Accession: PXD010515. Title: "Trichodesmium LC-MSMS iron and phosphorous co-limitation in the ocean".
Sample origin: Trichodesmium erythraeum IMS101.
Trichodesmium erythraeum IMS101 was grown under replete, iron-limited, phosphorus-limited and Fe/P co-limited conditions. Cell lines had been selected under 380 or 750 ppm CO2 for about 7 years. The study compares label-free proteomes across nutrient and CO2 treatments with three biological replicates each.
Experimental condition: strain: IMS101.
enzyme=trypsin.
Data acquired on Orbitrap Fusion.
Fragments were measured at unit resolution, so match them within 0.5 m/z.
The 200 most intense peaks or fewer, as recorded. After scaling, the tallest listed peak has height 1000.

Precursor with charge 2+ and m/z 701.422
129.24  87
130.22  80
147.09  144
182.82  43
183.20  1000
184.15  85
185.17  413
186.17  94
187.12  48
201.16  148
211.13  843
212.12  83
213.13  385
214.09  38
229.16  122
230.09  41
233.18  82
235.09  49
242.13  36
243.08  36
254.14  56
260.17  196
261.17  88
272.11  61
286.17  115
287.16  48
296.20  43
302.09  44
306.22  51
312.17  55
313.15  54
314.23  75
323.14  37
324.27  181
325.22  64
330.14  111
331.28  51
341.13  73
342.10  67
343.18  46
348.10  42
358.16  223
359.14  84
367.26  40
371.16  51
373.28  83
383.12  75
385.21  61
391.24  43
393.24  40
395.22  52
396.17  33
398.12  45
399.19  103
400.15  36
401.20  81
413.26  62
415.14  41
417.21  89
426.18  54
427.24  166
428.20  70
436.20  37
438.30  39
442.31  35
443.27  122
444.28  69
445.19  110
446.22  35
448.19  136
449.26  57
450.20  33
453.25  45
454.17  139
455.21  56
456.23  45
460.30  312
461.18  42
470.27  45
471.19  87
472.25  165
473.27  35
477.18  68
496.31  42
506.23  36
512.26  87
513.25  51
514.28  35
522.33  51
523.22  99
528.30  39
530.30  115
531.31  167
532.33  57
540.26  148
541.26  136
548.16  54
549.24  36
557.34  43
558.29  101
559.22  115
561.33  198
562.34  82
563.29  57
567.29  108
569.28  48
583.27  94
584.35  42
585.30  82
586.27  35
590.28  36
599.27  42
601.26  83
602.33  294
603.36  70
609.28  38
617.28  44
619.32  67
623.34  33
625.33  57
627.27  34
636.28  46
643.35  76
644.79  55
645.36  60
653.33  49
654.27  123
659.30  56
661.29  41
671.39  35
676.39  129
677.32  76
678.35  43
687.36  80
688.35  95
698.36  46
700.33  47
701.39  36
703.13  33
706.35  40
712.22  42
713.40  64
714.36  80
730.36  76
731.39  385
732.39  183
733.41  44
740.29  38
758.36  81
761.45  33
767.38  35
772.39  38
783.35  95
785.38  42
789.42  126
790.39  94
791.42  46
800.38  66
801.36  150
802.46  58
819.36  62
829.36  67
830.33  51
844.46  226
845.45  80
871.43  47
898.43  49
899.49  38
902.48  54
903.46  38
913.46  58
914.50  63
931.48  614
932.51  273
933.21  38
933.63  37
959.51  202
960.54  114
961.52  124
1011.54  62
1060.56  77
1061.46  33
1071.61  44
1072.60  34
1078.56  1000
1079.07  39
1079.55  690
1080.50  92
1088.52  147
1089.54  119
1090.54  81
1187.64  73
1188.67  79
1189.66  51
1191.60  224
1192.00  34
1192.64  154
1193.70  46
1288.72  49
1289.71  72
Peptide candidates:
  LPIFSIEAASLLK - 99%
Molecular formula: C67H112N14O18
Calculated mass: 1400.8279 Da
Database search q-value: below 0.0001
Taxon: Trichodesmium erythraeum
Residues whose order the peaks leave open: none
Peak annotations:
147.09 y1 +K
260.17 y2 +L
373.28 y3 +L
460.30 y4 +S
531.31 y5 +A
602.33 y6 +A
731.39 y7 +E
844.46 y8 +I
931.48 y9 +S
1078.56 y10 +F
1191.60 y11 +I
1288.72 y12 +P
211.13 b2 +LP
324.27 b3 +I
471.19 b4 +F
558.29 b5 +S
671.39 b6 +I
800.38 b7 +E
871.43 b8 +A
242.13 y2-H2O
442.31 y4-H2O
585.30 y6-NH3
713.40 y7-H2O
714.36 y7-NH3
913.46 y9-H2O
1060.56 y10-H2O
306.22 b3-H2O
453.25 b4-H2O
540.26 b5-H2O
653.33 b6-H2O
1011.54 b10-H2O
183.20 a2
296.20 a3
530.30 a5
443.27 a4 or y4-NH3
461.18 y4 13C
532.33 y5 13C
586.27 y6-NH3 13C
603.36 y6 13C
732.39 y7 13C
845.45 y8 13C
932.51 y9 13C